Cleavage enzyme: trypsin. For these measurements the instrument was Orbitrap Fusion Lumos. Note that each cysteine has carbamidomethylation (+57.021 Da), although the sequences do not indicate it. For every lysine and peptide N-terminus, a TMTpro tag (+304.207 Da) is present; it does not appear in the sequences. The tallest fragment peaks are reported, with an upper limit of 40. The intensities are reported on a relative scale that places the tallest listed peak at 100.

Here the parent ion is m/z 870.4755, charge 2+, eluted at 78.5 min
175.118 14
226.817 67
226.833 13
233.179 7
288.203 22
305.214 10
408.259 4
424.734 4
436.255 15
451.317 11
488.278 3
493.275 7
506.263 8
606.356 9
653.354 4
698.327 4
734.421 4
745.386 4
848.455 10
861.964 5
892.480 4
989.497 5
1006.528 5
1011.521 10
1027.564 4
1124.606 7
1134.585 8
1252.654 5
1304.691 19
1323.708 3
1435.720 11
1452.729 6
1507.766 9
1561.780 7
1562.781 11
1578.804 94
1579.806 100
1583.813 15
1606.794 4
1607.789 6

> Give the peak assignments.
175.12	y1
288.20	y2
305.21	tag ion
408.26	a1
436.26	b1
488.28	y4
493.28	b2
606.36	b3
734.42	b4
848.46	b5
861.96	prec-17^2
892.48	y7
989.50	y8-17
1006.53	y8
1011.52	b6
1124.61	b7
1134.59	y9
1252.65	b8
1304.69	y11
1323.71	b9
1435.72	b10-17
1452.73	b10

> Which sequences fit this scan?
* MGLQNYLQAQ[Deamidated]IR, probability 99%

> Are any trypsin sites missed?
Zero missed sites.